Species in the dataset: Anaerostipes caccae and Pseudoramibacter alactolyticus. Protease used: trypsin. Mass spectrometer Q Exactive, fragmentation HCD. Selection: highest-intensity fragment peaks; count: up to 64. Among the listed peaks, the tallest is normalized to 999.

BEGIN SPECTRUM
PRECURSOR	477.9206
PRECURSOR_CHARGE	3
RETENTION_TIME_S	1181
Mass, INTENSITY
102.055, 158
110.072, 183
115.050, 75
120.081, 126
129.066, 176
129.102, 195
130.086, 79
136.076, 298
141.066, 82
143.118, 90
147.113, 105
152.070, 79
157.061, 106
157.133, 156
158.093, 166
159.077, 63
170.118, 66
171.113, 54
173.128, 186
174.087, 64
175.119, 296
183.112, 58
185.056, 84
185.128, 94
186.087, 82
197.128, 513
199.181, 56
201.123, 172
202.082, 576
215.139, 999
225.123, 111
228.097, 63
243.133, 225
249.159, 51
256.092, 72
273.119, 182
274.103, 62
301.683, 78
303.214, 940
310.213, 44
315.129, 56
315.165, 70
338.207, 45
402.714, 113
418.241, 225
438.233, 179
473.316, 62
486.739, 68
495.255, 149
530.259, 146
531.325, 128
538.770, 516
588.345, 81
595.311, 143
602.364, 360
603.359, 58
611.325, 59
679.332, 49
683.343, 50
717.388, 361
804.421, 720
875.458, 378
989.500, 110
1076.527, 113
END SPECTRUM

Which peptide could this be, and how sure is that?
{"EIISNASDAIDKR": "99%"}

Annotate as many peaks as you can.
175.119: y1+ +R
303.214: y2+ +K
418.241: y3+ +D
531.325: y4+ +I
602.364: y5+ +A
301.683: y5++
717.388: y6+ +D
804.421: y7+ +S
402.714: y7++
875.458: y8+ +A
438.233: y8++
989.500: y9+ +N
495.255: y9++
1076.527: y10+ +S
538.770: y10++
595.311: y11++ +I
243.133: b2+ +EI
158.093: y1-NH3+
486.739: y9-NH3++
530.259: y10-NH3++
225.123: b2-H2O+
338.207: b3-H2O+
102.055: a1+
215.139: a2+
141.066: int(AS-H2O)
157.133: int(AI-CO)
159.077: int(AS)
173.128: int(IS-CO)
174.087: int(SN-CO)
183.112: int(IS-H2O)
185.128: int(AI)
186.087: int(NA)
201.123: int(IS)
202.082: int(SN)
256.092: int(ASD-H2O)
273.119: int(SNA)
274.103: int(ASD)
315.165: int(ISN)

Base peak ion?
m/z 215.139 = a2+; the first 2 residues (EI), charge 1+, minus CO.

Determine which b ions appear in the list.
b2.